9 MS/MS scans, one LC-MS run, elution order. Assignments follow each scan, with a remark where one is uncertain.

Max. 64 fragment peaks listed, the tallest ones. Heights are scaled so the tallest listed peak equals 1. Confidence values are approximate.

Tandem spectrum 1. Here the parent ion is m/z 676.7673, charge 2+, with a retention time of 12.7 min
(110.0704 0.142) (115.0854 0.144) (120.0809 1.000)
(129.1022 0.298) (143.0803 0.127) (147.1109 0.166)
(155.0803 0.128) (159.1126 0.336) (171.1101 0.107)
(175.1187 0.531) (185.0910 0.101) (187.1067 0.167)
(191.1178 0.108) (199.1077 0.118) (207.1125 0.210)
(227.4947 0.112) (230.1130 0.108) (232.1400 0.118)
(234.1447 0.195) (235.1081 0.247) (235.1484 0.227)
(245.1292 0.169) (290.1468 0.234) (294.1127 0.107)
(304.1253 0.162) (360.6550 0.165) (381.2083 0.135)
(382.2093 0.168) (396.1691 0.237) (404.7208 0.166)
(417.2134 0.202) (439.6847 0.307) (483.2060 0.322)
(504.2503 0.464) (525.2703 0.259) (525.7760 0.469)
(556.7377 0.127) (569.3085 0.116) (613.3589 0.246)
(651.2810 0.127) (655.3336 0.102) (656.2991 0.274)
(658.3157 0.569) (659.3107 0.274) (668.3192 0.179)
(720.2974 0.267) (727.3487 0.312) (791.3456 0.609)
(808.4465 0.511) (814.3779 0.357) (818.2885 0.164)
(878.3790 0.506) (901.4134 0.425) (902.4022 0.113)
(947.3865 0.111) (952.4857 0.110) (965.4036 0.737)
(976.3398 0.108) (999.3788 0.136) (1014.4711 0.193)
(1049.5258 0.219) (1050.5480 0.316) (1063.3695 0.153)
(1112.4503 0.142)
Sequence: AAFSSAS(ph)M(ox)SGGAGR
How sure: almost certain, 99%
Taxon: Bos taurus
Peaks accounted for: 120.0809 immonium F; 965.4036 y11-H3PO4; 791.3456 y9-H3PO4; 175.1187 y1; 878.3790 y10-H3PO4; 504.2503 y6; 483.2060 y11-H3PO4^2+; 439.6847 y10-H3PO4^2+; 720.2974 y8-H3PO4; 396.1691 y9-H3PO4^2+; 290.1468 b3; 417.2134 y5; 360.6550 y8-H3PO4^2+; 818.2885 y8; 1063.3695 y11; 115.0854 a2; 1112.4503 y12-H3PO4; 999.3788 y11-CH4SO; 651.2810 y7; 143.0803 b2; 556.7377 y12-H3PO4^2+; 232.1400 y2; 976.3398 y10

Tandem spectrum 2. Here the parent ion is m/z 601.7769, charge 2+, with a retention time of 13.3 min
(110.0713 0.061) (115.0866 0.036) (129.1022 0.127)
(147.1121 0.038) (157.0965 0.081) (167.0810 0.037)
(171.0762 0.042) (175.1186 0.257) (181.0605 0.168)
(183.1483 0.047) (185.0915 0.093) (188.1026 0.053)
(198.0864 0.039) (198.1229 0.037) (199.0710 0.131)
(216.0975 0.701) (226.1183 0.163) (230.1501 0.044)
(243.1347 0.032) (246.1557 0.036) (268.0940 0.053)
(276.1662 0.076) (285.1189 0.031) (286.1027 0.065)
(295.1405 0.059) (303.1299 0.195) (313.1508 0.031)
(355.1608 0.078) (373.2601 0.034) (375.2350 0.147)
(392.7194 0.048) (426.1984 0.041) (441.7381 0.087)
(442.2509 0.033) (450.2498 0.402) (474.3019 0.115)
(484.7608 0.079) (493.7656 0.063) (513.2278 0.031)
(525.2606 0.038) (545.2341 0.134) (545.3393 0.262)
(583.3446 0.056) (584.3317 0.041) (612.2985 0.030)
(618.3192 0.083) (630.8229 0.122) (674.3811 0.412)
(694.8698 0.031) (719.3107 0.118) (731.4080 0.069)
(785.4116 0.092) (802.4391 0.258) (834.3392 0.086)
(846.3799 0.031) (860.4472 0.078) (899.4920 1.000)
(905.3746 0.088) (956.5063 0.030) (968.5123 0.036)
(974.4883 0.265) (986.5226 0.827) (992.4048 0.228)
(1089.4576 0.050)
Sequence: LPSADGTC(cam)PER
How sure: highly likely, 90%
Taxon: Bos taurus
Peaks accounted for: 175.1186 y1; 992.4048 y9; 545.2341 y10^2+; 719.3107 y6; 905.3746 y8; 834.3392 y7; 1089.4576 y10; 183.1483 a2

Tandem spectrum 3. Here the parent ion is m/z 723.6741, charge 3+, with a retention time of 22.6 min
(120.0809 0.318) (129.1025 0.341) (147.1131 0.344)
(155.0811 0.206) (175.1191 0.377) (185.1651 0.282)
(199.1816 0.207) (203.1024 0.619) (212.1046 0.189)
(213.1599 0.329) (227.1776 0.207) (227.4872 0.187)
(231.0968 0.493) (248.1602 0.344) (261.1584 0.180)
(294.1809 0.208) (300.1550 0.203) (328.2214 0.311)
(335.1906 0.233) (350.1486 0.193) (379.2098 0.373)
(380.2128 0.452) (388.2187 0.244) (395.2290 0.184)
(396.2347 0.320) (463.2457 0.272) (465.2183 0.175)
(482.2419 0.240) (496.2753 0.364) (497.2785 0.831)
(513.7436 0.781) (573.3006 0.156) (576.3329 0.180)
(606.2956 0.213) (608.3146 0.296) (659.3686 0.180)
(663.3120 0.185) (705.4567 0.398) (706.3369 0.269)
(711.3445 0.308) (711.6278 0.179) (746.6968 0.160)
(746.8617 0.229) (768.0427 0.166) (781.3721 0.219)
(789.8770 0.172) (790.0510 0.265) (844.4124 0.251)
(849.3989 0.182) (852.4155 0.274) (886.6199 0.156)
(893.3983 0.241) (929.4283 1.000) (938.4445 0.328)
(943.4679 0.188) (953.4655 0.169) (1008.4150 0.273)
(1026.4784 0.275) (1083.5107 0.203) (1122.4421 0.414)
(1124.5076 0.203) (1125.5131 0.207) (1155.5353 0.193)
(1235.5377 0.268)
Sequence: TEELNKEVASN(deam)TEM(ox)IQTSK
How sure: highly likely, 90%
Taxon: Bos taurus
Peaks accounted for: 203.1024 a2; 231.0968 b2; 147.1131 y1; 129.1025 y1-H2O; 852.4155 y7; 463.2457 y4; 706.3369 y6-NH3; 844.4124 b7; 335.1906 y3; 300.1550 EVA internal; 1083.5107 b10-H2O; 1155.5353 y10; 943.4679 b8; 663.3120 y12^2+; 576.3329 y5; 659.3686 y6-CH4SO; 953.4655 y8

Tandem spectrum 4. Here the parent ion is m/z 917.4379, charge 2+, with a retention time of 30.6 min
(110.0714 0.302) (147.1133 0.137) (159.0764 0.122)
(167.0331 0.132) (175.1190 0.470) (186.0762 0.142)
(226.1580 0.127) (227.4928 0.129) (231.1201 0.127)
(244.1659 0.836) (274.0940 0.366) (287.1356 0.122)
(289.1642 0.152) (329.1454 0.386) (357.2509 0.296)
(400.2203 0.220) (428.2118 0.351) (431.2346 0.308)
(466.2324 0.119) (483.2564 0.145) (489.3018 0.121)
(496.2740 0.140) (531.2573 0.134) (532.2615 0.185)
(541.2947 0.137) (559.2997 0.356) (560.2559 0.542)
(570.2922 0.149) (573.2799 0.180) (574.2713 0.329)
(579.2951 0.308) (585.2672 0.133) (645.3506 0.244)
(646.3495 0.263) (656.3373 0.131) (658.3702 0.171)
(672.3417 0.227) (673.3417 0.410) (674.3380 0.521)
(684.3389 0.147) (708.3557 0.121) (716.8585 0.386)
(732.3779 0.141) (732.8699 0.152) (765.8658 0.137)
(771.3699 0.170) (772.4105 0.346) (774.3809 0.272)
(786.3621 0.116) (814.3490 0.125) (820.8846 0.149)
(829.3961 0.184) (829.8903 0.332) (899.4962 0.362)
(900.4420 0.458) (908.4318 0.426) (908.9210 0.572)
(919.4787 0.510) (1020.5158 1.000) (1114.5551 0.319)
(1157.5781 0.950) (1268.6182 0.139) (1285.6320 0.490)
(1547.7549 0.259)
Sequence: SAQN(deam)FQHTFNVQAANR
How sure: almost certain, 98%
Taxon: Bos taurus
Peaks accounted for: 1020.5158 y9; 1157.5781 y10; 908.9210 p-NH3^2+; 919.4787 y8; 1285.6320 y11; 175.1190 y1; 908.4318 p-H2O^2+; 716.8585 y12^2+; 559.2997 y5; 772.4105 y7; 829.8903 y14-NH3^2+; 431.2346 y4; 579.2951 y10^2+; 110.0714 immonium H; 774.3809 y13^2+; 1547.7549 y13; 829.3961 y14-H2O^2+; 658.3702 y6; 289.1642 y2; 570.2922 y10-H2O^2+; 1268.6182 y11-NH3; 765.8658 y13-NH3^2+; 814.3490 b7; 159.0764 b2; 287.1356 b3; 708.3557 y12-NH3^2+

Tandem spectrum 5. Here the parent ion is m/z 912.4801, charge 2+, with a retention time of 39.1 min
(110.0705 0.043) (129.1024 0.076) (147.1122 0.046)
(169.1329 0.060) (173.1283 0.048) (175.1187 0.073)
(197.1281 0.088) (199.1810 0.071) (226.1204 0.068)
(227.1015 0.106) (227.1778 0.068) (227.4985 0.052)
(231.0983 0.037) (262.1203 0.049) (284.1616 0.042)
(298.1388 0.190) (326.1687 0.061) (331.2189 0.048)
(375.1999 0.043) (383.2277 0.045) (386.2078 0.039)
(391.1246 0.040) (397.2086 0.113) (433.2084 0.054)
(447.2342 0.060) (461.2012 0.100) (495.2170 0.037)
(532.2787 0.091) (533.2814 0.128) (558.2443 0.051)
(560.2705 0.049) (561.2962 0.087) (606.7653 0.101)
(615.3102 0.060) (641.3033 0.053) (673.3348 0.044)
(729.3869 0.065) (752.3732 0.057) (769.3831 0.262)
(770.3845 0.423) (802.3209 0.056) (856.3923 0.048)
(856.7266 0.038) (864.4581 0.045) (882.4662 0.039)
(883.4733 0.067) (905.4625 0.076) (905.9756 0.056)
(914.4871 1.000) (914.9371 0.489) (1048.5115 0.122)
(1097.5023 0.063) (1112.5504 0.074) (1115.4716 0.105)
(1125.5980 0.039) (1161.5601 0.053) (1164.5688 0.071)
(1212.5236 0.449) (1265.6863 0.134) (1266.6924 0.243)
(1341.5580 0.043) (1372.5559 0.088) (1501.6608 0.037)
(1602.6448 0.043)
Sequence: VPEAYPSVVIPGPN(deam)QQK
How sure: about even, 40%
Other contenders: VPEAYPSVVIPGPNQQ(deam)K, less likely, 15%; VPEAYPSVVIPGPNQ(deam)QK, less likely, 10%
Peaks accounted for (first sequence): 769.3831 y7; 397.2086 b4; 532.2787 a5; 197.1281 b2; 129.1024 y1-H2O; 326.1687 b3; 615.3102 y5; 169.1329 a2; 560.2705 b5; 147.1122 y1; 882.4662 y8

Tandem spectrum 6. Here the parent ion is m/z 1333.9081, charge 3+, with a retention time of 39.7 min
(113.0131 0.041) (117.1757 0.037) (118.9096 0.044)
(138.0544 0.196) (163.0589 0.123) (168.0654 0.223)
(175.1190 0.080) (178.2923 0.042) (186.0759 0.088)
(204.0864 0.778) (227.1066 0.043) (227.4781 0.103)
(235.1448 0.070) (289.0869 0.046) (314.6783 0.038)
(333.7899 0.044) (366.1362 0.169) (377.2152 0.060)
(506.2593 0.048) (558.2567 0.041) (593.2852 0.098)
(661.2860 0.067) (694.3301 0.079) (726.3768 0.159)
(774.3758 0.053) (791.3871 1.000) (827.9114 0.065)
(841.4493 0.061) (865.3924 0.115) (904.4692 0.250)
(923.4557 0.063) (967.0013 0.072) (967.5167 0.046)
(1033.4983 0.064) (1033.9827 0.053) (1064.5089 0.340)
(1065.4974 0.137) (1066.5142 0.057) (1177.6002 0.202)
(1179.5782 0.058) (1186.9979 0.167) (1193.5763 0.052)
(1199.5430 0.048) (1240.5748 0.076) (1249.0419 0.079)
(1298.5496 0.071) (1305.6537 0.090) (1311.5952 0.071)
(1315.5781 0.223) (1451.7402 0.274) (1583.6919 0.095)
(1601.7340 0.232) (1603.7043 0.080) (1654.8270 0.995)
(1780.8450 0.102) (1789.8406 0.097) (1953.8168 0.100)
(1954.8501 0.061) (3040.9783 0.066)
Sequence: VYDESIQLDHEGTNPC(cam)SVNN(deam)GDC(cam)SQLC(cam)LPTSETTR selected as M+2
How sure: more likely than not, 70%
Other contenders: VYDESIQLDHEGTNPC(cam)SVN(deam)NGDC(cam)SQLC(cam)LPTSETTR selected as M+2, less likely, 15%
Taxon: Bos taurus
Peaks accounted for (first sequence): 791.3871 y7; 1064.5089 y9; 904.4692 y8; 1601.7340 b14; 1177.6002 y10; 1953.8168 y17; 593.2852 y5; 1583.6919 b14-H2O; 1305.6537 y11; 175.1190 y1; 694.3301 y6; 1311.5952 b11-H2O; 235.1448 a2; 377.2152 y3; 774.3758 y7-NH3; 506.2593 y4

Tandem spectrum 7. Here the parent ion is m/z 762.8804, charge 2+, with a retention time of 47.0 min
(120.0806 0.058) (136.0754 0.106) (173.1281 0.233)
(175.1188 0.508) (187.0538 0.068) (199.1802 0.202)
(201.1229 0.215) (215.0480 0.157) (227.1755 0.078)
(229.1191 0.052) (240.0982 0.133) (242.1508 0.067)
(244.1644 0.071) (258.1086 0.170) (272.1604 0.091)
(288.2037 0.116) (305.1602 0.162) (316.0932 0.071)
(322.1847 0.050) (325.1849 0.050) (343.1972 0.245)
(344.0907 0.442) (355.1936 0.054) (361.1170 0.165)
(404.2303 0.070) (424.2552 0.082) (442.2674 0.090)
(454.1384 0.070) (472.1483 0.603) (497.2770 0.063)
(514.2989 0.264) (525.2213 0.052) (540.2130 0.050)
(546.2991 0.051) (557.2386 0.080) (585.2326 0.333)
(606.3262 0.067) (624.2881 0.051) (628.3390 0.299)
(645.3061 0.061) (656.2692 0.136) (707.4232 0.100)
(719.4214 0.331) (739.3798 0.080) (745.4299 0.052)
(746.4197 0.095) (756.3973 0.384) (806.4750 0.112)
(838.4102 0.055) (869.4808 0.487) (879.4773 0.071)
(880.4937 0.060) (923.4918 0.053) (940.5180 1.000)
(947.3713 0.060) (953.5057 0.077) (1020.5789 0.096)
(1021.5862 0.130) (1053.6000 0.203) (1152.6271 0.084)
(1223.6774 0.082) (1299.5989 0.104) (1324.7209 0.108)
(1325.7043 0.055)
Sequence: C(pyrocam)AEQIALQNPELR
How sure: more likely than not, 75%
Peaks accounted for: 940.5180 y8; 472.1483 b4; 175.1188 y1; 869.4808 y7; 344.0907 b3; 756.3973 y6; 585.2326 b5; 628.3390 y5; 514.2989 y4; 1053.6000 y9; 258.1086 EQ internal; 215.0480 b2; 656.2692 b6; 240.0982 EQ-H2O internal; 288.2037 y2; 557.2386 a5; 316.0932 a3; 454.1384 b4-H2O; 187.0538 a2; 242.1508 QI internal; 923.4918 y8-NH3

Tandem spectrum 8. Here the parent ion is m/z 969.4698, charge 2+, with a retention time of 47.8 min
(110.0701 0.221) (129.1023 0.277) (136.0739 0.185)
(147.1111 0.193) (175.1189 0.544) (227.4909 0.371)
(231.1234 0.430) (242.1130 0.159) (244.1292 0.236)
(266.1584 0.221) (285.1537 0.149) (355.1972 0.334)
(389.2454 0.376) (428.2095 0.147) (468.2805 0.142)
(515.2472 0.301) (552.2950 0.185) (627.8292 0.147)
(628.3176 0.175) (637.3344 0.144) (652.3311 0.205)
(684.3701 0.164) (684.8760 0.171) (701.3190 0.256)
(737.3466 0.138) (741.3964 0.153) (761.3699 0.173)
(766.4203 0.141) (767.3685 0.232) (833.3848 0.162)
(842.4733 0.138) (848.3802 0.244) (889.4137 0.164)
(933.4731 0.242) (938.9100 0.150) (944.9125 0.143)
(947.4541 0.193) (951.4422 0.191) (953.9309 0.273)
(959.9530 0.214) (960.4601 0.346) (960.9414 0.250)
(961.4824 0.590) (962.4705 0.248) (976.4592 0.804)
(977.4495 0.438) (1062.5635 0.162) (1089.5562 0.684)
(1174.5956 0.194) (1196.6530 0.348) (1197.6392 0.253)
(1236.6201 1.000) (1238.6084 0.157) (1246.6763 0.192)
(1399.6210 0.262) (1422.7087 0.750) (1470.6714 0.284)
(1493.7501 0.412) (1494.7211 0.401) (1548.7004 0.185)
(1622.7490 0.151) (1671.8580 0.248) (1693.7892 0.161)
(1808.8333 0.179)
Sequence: KDAEAWFISQTEELNR selected as M+1
How sure: almost certain, 99%
Taxon: Bos taurus
Peaks accounted for: 1236.6201 y10; 976.4592 y8; 1422.7087 y11; 1089.5562 y9; 961.4824 b8; 175.1189 y1; 1493.7501 y12; 960.4601 p-NH3^2+; 515.2472 b5; 701.3190 b6; 848.3802 b7; 244.1292 b2; 959.9530 p-H2O^2+; 1808.8333 y15; 761.3699 y6; 1693.7892 y14; 1622.7490 y13

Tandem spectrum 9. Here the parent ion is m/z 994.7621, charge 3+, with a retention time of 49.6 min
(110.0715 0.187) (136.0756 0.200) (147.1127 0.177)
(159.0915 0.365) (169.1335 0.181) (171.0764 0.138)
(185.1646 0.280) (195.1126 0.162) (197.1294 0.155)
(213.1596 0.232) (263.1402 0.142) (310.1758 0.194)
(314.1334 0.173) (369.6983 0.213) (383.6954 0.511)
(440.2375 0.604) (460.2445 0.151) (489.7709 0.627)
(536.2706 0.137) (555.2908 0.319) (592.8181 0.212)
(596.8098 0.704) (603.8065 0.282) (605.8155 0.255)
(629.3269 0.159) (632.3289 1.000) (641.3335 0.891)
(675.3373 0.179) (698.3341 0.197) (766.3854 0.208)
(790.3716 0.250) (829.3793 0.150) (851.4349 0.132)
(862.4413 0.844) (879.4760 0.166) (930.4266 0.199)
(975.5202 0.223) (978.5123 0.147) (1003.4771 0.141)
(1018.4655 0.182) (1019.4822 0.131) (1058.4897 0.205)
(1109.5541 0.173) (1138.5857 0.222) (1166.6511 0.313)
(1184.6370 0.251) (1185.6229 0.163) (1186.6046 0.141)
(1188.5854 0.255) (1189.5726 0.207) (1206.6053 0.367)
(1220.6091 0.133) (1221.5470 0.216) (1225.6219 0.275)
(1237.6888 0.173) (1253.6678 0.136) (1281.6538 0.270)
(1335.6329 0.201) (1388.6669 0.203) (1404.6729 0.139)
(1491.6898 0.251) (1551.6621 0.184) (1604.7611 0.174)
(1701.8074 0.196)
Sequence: KPEDWDEEMDGEWEPPVIQNPEYK with a sodium ion in place of a proton (+21.982 Da); the site is not settled
How sure: about even, 40%
Peaks accounted for: 1206.6053 y10; 159.0915 immonium W; 555.2908 y9^2+; 603.8065 y10^2+; 1188.5854 y10-H2O; 1189.5726 y10-NH3; 1335.6329 y11; 136.0756 immonium Y; 310.1758 y2; 147.1127 y1; 1109.5541 y9

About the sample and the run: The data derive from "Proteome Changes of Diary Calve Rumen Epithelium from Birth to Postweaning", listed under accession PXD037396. organism=Bos taurus. Digestion enzyme: trypsin. Fragment spectra were generated by HCD and measured on Q Exactive HF.